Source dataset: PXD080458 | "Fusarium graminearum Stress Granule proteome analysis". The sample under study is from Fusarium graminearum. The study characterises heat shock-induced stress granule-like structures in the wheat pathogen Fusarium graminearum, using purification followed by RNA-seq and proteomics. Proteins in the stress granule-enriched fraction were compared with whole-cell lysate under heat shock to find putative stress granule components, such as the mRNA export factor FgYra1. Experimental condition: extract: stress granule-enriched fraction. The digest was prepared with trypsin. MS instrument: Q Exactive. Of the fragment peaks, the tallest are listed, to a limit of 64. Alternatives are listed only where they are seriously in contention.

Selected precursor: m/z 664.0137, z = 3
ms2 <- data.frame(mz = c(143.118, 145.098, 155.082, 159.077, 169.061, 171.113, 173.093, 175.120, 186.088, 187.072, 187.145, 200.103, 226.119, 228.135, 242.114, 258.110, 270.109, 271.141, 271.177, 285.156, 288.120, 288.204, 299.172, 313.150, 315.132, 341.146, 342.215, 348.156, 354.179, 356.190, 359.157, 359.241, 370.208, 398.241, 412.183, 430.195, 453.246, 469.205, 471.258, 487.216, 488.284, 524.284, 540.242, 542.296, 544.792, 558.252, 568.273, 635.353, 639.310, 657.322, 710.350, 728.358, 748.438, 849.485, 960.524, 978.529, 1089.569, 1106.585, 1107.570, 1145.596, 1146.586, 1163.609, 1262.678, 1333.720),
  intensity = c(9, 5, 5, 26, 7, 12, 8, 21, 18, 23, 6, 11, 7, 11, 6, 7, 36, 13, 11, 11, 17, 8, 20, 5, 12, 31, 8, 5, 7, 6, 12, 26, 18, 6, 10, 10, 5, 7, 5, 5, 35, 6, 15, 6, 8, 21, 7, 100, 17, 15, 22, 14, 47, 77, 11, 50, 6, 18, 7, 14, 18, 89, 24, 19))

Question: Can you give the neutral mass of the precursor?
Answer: Result 1989.019 Da; calc: (m/z − 1.00728) × 3.

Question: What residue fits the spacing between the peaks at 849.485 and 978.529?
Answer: Taking the difference yields 129.044, in agreement with glutamate (E), residue mass 129.043.

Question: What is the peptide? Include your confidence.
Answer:
1) DATAAGAVAVGQETLFEAIR (prob. 0.99)

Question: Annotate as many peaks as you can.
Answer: 143.12 internal AV-28, 145.10 internal AT-28, 155.08 internal AT-18, 159.08 a2, 169.06 b2-18, 171.11 internal AV, 173.09 internal AT, 175.12 y1, 186.09 internal GQ, 187.07 b2, 200.10 internal AAG, 228.14 internal GAV, 258.11 internal QE, 270.11 b3-18, 271.14 internal AAGA, 271.18 y2-17, 285.16 internal VGQ, 288.12 b3, 288.20 y2, 299.17 internal AGAV, 315.13 internal GQE, 341.15 b4-18, 342.22 y3-17, 348.16 internal FEA, 359.16 b4, 359.24 y3, 412.18 b5-18, 430.20 b5, 469.21 b6-18, 471.26 y4-17, 487.22 b6, 488.28 y4, 540.24 b7-18, 544.79 y9-18^2, 558.25 b7, 635.35 y5, 639.31 b8-18, 657.32 b8, 710.35 b9-18, 728.36 b9, 748.44 y6, 849.49 y7, 960.52 y8-18, 978.53 y8, 1089.57 y9-17, 1106.59 y9, 1145.60 y10-18, 1146.59 y10-17, 1163.61 y10, 1262.68 y11, 1333.72 y12

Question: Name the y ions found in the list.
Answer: y1, y2, y3, y4, y5, y6, y7, y8, y9, y10, y11 and y12.

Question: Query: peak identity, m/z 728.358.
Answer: The m/z 728.358 peak is b9, meaning the first 9 residues (DATAAGAVA), charge 1+.

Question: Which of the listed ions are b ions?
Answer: b2, b3, b4, b5, b6, b7, b8 and b9.

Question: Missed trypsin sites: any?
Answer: No missed cleavages.